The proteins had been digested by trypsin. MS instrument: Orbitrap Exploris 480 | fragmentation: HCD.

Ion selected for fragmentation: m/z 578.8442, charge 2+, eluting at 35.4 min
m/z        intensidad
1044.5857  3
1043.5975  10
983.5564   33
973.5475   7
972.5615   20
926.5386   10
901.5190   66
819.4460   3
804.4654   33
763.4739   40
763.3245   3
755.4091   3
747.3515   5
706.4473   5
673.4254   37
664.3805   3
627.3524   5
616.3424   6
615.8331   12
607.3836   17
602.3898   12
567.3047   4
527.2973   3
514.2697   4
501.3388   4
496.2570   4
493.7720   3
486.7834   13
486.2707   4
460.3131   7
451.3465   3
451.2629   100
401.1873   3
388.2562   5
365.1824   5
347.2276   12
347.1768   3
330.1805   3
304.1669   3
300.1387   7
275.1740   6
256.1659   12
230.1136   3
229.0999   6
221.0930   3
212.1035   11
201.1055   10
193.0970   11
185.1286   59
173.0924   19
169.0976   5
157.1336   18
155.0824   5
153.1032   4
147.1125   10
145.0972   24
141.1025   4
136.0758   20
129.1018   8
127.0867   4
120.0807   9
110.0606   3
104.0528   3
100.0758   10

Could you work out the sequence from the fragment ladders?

For precursor m/z 578.8442 and charge 2+: neutral mass 1155.674 Da.

y ions in order from the C-terminus, measured from water plus a proton (19.018):
y1 147.1125: +128.0947 = K
y(n) 275.1740: +128.0615 = perhaps Q, or A + G (order unknown)
y(n) 388.2562: +113.0822 = L/I
y(n) 501.3388: +113.0826 = L/I
y(n) 602.3898: +101.0510 = T
y(n) 673.4254: +71.0356 = A
y(n) 804.4654: +131.0400 = M
y(n) 901.5190: +97.0536 = P
y(n) 972.5615: +71.0425 = A
y(n) 1043.5975: +71.0360 = A
Going from the last y ion to the whole peptide (MH+): 113.08 = L/I

b ions: N-terminus first, starting mass one proton (1.007):
b2 185.1286: +184.1213 = perhaps A + L/I (order unknown)
b3 256.1659: +71.0373 = A

From these steps alone: LAAPMATLL[128.0615 Da]K. Any L could be I.

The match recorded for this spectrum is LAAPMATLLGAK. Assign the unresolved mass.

128.0615 = GA (calculated 128.059)
Whole peptide: calculated 1155.669 Da, measured 1155.674.

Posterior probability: 99%
Labelled peaks: y(1)+ at 147.1125, y(3)+ at 275.1740, y(4)+ at 388.2562, y(5)+ at 501.3388, y(6)+ at 602.3898, y(7)+ at 673.4254, y(8)+ at 804.4654, y(9)+ at 901.5190, y(9)++ at 451.2629, y(10)+ at 972.5615, y(10)++ at 486.7834, y(11)+ at 1043.5975, b(2)+ at 185.1286, b(3)+ at 256.1659, y(1)-H2O+ at 129.1018, a(2)+ at 157.1336, internal-AP-CO at 141.1025, internal-AP at 169.0976, internal-PM-CO at 201.1055, internal-PM at 229.0999, internal-APM at 300.1387, internal-PMAT at 401.1873, internal-PMATL at 514.2697, internal-PMATLL at 627.3524, imm. M at 104.0528
Likely interfering peptide: ATGYGVFLSIK [z=2] - b(2)+ at 173.0924, b(3)+ at 230.1136, y(3)+ at 347.2276, y(4)+ at 460.3131, y(5)+ at 607.3836, y(6)+ at 706.4473, y(7)+ at 763.4739, y(8)+ at 926.5386, y(9)+ at 983.5564